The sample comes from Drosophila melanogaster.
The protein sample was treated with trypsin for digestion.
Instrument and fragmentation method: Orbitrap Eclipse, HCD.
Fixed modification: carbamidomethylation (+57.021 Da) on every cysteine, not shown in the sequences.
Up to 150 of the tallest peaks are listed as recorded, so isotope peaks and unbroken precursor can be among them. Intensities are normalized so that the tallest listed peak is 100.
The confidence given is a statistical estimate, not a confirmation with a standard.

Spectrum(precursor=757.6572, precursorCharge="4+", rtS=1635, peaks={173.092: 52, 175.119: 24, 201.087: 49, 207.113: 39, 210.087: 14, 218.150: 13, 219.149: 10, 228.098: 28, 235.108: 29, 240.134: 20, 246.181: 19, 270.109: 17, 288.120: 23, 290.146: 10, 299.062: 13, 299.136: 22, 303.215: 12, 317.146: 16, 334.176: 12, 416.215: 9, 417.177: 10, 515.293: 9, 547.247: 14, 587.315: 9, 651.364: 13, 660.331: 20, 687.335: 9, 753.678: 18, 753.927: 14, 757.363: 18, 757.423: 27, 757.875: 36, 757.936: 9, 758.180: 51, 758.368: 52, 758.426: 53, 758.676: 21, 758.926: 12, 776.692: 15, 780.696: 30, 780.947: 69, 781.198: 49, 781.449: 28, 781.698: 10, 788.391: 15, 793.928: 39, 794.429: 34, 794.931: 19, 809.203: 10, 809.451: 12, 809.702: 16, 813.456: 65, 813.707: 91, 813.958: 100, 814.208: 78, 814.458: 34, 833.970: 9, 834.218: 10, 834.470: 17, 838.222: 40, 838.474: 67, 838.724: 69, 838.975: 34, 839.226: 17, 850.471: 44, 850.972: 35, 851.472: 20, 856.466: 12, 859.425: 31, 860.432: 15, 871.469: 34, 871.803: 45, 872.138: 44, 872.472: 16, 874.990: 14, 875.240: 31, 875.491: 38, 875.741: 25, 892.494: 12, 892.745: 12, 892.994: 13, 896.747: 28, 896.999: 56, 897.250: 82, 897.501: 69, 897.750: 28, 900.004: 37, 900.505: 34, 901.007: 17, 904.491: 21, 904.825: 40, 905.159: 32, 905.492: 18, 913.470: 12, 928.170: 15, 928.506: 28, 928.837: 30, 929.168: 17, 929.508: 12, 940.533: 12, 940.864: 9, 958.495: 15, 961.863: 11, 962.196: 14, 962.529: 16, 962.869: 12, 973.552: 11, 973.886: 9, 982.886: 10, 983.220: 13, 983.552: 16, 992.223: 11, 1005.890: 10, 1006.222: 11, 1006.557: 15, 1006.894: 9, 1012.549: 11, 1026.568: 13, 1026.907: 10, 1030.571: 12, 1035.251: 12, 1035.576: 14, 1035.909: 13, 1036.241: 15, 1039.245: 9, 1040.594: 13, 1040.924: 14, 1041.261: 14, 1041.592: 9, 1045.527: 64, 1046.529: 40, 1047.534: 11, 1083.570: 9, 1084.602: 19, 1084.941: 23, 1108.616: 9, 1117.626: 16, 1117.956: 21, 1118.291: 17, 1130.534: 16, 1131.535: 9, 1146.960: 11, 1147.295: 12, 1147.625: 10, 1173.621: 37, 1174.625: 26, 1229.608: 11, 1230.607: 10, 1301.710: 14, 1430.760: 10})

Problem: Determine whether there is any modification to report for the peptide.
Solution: No, there is none to report.

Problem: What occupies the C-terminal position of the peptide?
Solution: Arginine, i.e. R.

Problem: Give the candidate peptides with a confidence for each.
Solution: GSTAVGVRGANCVVLGVEKKSVAQLQEDR
Estimated probability: 99%

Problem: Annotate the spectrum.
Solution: 175.119 (y1) | 228.098 (b3-H2O) | 290.146 (y2) | 299.136 (b4-H2O) | 317.146 (b4) | 416.215 (b5) | 547.247 (y4) | 587.315 (y10(2+)) | 651.364 (y11(2+)) | 660.331 (y5) | 788.391 (y6) | 793.928 (y14(2+)) | 794.429 (y14(2+) isotope) | 794.931 (y14(2+) 2nd isotope) | 850.471 (y15(2+)) | 850.972 (y15(2+) isotope) | 851.472 (y15(2+) 2nd isotope) | 856.466 (b10) | 859.425 (y7) | 860.432 (y7 isotope) | 871.469 (y24(3+)) | 871.803 (y24(3+) isotope) | 872.138 (y24(3+) 2nd isotope) | 872.472 (y24(3+) 3rd isotope) | 900.004 (y16(2+)) | 900.505 (y16(2+) isotope) | 901.007 (y16(2+) 2nd isotope) | 904.491 (y25(3+)) | 904.825 (y25(3+) isotope) | 905.159 (y25(3+) 2nd isotope) | 905.492 (y25(3+) 3rd isotope) | 928.170 (y26(3+)) | 928.506 (y26(3+) isotope) | 928.837 (y26(3+) 2nd isotope) | 929.168 (y26(3+) 3rd isotope) | 958.495 (y8) | 961.863 (y27(3+)) | 962.196 (y27(3+) isotope) | 962.529 (y27(3+) 2nd isotope) | 962.869 (y27(3+) 3rd isotope) | 1045.527 (y9) | 1046.529 (y9 isotope) | 1047.534 (y9 2nd isotope) | 1130.534 (b12) | 1131.535 (b12 isotope) | 1173.621 (y10) | 1174.625 (y10 isotope) | 1229.608 (b13) | 1230.607 (b13 isotope) | 1301.710 (y11) | 1430.760 (y12)

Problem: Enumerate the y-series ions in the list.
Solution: y1, y2, y4, y5, y6, y7, y8, y9, y10, y11, y12, y14, y15, y16, y24, y25, y26 and y27.

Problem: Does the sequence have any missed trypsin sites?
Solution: The chain stayed uncut after R8, K19 and K20, which makes 3.

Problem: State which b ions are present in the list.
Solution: b4, b5, b10, b12 and b13.

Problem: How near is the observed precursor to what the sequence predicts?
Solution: The m/z calculates to 757.6556, so the error is +2.2 ppm.